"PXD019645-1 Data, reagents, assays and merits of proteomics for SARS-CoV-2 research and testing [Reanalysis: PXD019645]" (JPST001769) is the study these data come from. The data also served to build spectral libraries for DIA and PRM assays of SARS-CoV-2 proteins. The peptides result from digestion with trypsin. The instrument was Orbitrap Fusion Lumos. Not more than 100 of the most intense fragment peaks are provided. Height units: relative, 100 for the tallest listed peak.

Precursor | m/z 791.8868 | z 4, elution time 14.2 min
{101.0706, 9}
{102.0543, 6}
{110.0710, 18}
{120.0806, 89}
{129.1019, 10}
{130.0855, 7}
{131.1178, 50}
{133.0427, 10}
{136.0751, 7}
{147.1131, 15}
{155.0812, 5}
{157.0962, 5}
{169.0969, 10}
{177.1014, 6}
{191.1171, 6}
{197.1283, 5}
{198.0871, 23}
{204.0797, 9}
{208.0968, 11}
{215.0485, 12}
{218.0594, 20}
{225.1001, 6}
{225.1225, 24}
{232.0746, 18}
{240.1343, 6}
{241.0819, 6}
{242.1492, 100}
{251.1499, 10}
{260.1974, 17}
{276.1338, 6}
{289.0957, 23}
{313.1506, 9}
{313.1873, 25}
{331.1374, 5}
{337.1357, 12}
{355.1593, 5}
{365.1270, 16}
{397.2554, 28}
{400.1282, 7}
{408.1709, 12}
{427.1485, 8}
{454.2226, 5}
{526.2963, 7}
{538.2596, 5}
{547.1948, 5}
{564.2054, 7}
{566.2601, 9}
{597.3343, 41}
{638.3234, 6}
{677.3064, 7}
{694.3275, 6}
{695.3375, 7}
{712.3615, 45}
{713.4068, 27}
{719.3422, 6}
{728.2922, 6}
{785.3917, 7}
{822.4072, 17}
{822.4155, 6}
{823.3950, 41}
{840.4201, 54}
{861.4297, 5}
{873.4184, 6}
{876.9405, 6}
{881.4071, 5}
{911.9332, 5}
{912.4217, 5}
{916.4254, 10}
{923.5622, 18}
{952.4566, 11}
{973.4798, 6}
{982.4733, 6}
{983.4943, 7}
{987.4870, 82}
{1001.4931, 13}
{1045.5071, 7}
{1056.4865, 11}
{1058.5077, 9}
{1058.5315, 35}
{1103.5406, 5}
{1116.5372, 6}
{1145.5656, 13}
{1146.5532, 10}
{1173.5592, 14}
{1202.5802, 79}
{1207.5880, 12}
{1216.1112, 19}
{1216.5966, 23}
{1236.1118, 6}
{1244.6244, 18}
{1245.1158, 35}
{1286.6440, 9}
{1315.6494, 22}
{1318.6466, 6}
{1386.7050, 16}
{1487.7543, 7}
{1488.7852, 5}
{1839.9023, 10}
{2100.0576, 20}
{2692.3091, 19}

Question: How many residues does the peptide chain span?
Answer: A total of 29 residues.

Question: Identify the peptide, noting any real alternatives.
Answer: LQAC[Carbamidomethyl]GFGPSFFLSHQTALGSAFQDAEHLK (0.99)

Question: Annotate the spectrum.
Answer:
m/z 101.07: Q immonium
m/z 102.05: E immonium
m/z 110.07: H immonium
m/z 120.08: F immonium
m/z 129.10: y1-H2O
m/z 130.09: y1-NH3
m/z 133.04: C(cam) immonium
m/z 147.11: y1
m/z 155.08: int(GP)
m/z 204.08: int(AC[Carbamidomethyl]-CO)
m/z 218.06: int(C[Carbamidomethyl]G)
m/z 225.10: int(SH)
m/z 225.12: b2-NH3
m/z 232.07: int(AC[Carbamidomethyl])
m/z 242.15: b2
m/z 251.15: int(HL)
m/z 260.20: y2
m/z 276.13: int(FQ)
m/z 289.10: int(AC[Carbamidomethyl]G)
m/z 313.19: b3
m/z 365.13: int(C[Carbamidomethyl]GF)
m/z 397.26: y3
m/z 526.30: y4
m/z 597.33: y5
m/z 677.31: b6
m/z 695.34: y6-NH3
m/z 712.36: y6
m/z 822.41: y7-H2O
m/z 823.40: y7-NH3
m/z 840.42: y7
m/z 876.94: y16²⁺
m/z 881.41: b16-NH3²⁺
m/z 911.93: y17-NH3²⁺
m/z 916.43: b17-H2O²⁺
m/z 973.48: b18-NH3²⁺
m/z 987.49: y8
m/z 1001.49: b19-H2O²⁺
m/z 1045.51: b20-NH3²⁺
m/z 1058.53: y9
m/z 1145.57: y10
m/z 1202.58: y11
m/z 1207.59: y22-NH3²⁺
m/z 1216.11: y22²⁺
m/z 1236.11: y23-NH3²⁺
m/z 1244.62: y23²⁺
m/z 1245.12: y23²⁺+i
m/z 1315.65: y12
m/z 1386.71: y13
m/z 1487.75: y14
m/z 1839.90: y17
m/z 2100.06: y19
m/z 2692.31: y25